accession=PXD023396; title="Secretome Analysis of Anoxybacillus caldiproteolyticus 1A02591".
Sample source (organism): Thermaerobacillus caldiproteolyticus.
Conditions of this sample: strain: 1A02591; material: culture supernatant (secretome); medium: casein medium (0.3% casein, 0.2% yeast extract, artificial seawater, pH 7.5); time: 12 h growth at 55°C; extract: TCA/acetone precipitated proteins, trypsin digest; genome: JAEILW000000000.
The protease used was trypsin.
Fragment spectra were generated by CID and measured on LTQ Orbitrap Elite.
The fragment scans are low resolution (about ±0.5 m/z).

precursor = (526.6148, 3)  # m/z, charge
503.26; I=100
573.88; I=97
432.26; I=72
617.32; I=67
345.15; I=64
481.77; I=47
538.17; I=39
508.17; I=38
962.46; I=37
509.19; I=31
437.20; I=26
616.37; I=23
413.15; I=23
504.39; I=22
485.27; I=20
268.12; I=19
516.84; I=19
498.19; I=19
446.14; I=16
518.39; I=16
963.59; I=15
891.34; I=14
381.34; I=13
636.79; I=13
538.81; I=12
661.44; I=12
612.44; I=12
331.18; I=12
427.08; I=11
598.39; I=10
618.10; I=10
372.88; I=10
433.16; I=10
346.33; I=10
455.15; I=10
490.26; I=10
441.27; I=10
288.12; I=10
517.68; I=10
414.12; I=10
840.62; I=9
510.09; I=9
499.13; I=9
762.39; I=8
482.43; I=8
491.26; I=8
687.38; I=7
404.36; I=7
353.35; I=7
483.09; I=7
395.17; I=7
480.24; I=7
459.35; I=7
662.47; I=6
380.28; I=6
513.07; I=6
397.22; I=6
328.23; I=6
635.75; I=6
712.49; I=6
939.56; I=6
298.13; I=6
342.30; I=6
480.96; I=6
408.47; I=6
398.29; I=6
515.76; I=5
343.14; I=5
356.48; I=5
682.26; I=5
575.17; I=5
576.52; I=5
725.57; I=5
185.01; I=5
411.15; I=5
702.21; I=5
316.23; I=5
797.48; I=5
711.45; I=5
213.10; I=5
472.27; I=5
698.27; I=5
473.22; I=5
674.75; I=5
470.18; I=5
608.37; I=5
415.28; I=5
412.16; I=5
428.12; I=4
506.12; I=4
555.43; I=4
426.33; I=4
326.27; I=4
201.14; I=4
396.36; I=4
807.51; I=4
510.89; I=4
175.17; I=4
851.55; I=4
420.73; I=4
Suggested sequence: YQQQITEAIASGLR 0.99
PTMs: none
Chemical formula: C68H112N20O23
Theoretical neutral mass: 1576.8209 Da
Mass error: +1.0 ppm
Backbone bonds with an ion: 10 of 13
Organism: Thermaerobacillus caldiproteolyticus
Order not shown by the fragments: Y1-Q4
Peak identities: y5 = 503.26 | b10^2 = 573.88 | y4 = 432.26 | b11^2 = 617.32 | y3 = 345.15 | b8^2 = 481.77 | b9^2 = 538.17 | b8 = 962.46 | b7-H2O^2 = 437.20 | y6 = 616.37 | y5 M+1 = 504.39 | y5-H2O = 485.27 | b7^2 = 446.14 | b8 M+1 = 963.59 | b7 = 891.34 | b12-H2O^2 = 636.79 | b5 = 661.44 | y6-H2O = 598.39 | y4 M+1 = 433.16 | y2 = 288.12 | b6 = 762.39 | y7 = 687.38 | y9^2 = 459.35 | b5 M+1 = 662.47 | y10^2 = 515.76 | y1 = 175.17